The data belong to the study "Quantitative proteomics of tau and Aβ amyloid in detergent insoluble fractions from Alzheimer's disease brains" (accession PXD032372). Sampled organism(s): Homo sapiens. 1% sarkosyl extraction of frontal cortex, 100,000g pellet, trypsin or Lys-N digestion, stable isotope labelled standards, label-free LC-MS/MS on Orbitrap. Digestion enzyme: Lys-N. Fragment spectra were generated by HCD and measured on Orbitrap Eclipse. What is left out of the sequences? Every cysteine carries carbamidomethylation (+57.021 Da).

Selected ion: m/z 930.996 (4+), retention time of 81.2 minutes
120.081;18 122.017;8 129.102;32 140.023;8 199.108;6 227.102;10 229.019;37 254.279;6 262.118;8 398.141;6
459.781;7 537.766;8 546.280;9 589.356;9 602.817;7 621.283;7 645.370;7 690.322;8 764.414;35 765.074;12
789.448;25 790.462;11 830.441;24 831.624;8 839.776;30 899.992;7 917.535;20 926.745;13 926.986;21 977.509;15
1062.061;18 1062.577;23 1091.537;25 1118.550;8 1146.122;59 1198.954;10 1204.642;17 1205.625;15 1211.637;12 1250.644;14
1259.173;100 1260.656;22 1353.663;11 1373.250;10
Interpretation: KSQSLTNAFNLPEPAPPRPSLSQDEVKAETIRSL
Assignment confidence: probable
PTMs: none
Chemical formula: C162H266N46O54
Calculated monoisotopic mass: 3719.9483 Da
Matched intensity: 64%
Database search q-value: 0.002
Taxon: Homo sapiens
Precursor neutral mass: 3719.955 Da
Residues the ladder does not order: K1-A8, P12-E13, P14-A15, P16-Q23, D24-V26, A28-E29, T30-L34
Peak assignments: 1259.173 y23(2+); 1146.122 y21(2+); 764.414 y21(3+); 839.776 y23(3+); 789.448 y7; 1091.537 b10; 830.441 b8; 1260.656 y11; 917.535 y8; 1062.061 y19(2+); 120.081 Imm-F; 1204.642 b11; 977.509 b9; 1250.644 y23-NH3(2+); 926.745 prec-NH3(4+); 227.102 int. PE; 546.280 b10(2+); 589.356 y5; 537.766 b10-NH3(2+); 262.118 int. FN; 602.817 b11(2+); 199.108 b2-NH3